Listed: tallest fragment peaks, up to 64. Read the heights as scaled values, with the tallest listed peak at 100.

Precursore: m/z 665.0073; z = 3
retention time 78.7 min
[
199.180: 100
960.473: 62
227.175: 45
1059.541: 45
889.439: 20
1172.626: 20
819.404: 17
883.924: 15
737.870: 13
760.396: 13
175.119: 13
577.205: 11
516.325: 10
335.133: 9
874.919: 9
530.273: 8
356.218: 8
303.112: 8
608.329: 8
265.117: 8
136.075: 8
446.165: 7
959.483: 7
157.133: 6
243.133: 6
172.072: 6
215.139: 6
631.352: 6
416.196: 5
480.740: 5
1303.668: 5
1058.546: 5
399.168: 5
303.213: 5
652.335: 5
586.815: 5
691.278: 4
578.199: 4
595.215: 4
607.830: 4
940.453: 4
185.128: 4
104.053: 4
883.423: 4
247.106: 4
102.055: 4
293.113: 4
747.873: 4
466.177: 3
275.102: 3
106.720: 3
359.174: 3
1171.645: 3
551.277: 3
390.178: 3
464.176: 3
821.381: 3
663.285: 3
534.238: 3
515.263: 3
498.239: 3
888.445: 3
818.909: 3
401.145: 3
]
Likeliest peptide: LLEYGNMLVAEQ[Deamidated]DNVKR
Chance of being right: 99%
Not ruled out: nothing close
Modified residues: deamidation on Q12; Elemental formula: C86H141N23O29S; Precursor mass error: +0.7 ppm; Explained intensity: 81%; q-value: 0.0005; Order not fixed by the main ion series: G5-N6, N14-V15
Fragment assignments:
[
199.180: 100 a2
960.473: 62 y8
227.175: 45 b2
1059.541: 45 y9
889.439: 20 y7
1172.626: 20 y10
819.404: 17 y14++
883.924: 15 y15++
737.870: 13 y13++
760.396: 13 y6
175.119: 13 y1
577.205: 11 none
516.325: 10 y4
335.133: 9 internal YGN
874.919: 9 y15-H2O++
530.273: 8 y9++
356.218: 8 b3
303.112: 8 internal GNM
608.329: 8 none
265.117: 8 internal EY-CO
136.075: 8 Imm-Y
446.165: 7 none
959.483: 7 none
157.133: 6 none
243.133: 6 internal LE
172.072: 6 internal GN
215.139: 6 internal LE-CO
631.352: 6 y5
416.196: 5 internal GNML
480.740: 5 y8++
1303.668: 5 y11
1058.546: 5 none
399.168: 5 none
303.213: 5 y2
652.335: 5 y11++
586.815: 5 y10++
691.278: 4 none
578.199: 4 none
595.215: 4 none
607.830: 4 none
940.453: 4 none
185.128: 4 none
104.053: 4 Imm-M
883.423: 4 none
247.106: 4 none
102.055: 4 Imm-E
293.113: 4 internal EY
747.873: 4 none
466.177: 3 internal YGNM
275.102: 3 internal EY-H2O
106.720: 3 none
359.174: 3 internal NML
1171.645: 3 none
551.277: 3 none
390.178: 3 none
464.176: 3 internal EYGN
821.381: 3 b7
663.285: 3 none
534.238: 3 none
515.263: 3 none
498.239: 3 none
888.445: 3 none
818.909: 3 none
401.145: 3 none
]

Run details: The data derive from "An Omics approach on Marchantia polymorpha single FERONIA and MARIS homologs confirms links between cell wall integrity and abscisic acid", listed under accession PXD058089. Sample origin: Marchantia polymorpha. Experimental condition: run type: fraction series; material: thallus with rhizoids; pooled conditions: Tak-1, Tak-2, Mpfer-1, Mpmri-1; extract: strong cation exchange fractionation; fraction: SCX fraction 8. Digested with trypsin. Spectra were recorded on Q Exactive Plus using HCD fragmentation.